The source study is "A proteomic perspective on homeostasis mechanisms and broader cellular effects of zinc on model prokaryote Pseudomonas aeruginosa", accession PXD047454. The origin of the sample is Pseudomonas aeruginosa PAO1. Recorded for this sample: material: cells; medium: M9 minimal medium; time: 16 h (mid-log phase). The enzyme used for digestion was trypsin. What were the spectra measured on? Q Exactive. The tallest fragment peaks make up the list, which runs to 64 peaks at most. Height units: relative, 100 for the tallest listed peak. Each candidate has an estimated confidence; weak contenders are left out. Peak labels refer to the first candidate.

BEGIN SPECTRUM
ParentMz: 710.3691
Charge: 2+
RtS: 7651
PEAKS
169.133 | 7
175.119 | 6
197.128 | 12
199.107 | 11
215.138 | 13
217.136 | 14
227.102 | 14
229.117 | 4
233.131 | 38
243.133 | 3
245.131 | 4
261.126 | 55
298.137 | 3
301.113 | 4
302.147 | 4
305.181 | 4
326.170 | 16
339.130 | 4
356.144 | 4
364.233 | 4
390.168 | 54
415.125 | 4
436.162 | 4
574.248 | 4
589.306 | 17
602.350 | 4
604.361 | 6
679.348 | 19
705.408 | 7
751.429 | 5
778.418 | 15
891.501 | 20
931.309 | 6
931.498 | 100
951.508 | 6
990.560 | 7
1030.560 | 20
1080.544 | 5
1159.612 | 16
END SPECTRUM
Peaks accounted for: 175.119 y1, 705.408 y6, 931.498 y8, 1030.560 y9, 1159.612 y10, 261.126 b2, 390.168 b3, 197.128 b2-CH4SO, 326.170 b3-CH4SO, 233.131 a2, 199.107 internal-PE-CO, 215.138 internal-LE-CO, 227.102 internal-PE, 229.117 internal-EV, 243.133 internal-LE
Rank 1: M[Oxidation]LEVPEGFVVQR
Confidence in the match: 0.90
Modified residues: oxidation on M1 | Elemental formula: C63H102N16O19S | Error: +0.6 ppm | Cleavages seen: 5 of 11 | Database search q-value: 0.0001 | Precursor neutral mass: 1418.724 Da
Further peaks fit a co-eluting peptide: QGDMVLVGINYGR (2+, m/z 711.37): 301.113 b3, 679.348 y6, 778.418 y7, 891.501 y8